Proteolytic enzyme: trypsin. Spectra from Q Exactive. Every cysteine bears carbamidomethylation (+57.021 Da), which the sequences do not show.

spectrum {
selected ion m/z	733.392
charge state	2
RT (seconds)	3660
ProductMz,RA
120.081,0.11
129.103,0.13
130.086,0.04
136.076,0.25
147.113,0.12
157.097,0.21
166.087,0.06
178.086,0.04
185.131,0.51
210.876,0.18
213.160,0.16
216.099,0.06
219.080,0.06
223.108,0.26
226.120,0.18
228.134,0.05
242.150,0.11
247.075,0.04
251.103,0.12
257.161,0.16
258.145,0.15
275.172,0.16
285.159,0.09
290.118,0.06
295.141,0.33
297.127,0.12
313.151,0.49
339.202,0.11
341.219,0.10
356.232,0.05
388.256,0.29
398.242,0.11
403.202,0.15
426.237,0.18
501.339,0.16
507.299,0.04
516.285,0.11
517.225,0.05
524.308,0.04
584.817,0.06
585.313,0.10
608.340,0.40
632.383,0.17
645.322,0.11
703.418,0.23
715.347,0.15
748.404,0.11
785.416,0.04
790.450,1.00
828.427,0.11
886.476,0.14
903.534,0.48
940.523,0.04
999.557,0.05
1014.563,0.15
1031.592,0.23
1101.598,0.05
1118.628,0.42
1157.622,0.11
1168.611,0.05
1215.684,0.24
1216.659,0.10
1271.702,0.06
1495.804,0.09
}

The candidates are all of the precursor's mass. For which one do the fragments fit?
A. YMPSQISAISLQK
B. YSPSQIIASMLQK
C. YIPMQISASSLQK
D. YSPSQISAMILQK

Best fit: D

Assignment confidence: very strong, 99%
Matched peaks:
| m/z | ion |
|---|---|
| 129.103 | y1-H2O |
| 130.086 | y1-NH3 |
| 136.076 | imm Y |
| 147.113 | y1 |
| 216.099 | internal SQ |
| 223.108 | a2 |
| 242.150 | internal QI |
| 251.103 | b2 |
| 257.161 | y2-H2O |
| 258.145 | y2-NH3 |
| 275.172 | y2 |
| 290.118 | internal SAM |
| 295.141 | internal PSQ-H2O |
| 313.151 | internal PSQ |
| 388.256 | y3 |
| 403.202 | internal ISAM |
| 426.237 | internal PSQI |
| 501.339 | y4 |
| 507.299 | y9-H2O²⁺ |
| 608.340 | y11²⁺ |
| 632.383 | y5 |
| 703.418 | y6 |
| 790.450 | y7 |
| 903.534 | y8 |
| 1014.563 | y9-NH3 |
| 1031.592 | y9 |
| 1101.598 | y10-NH3 |
| 1118.628 | y10 |
| 1215.684 | y11 |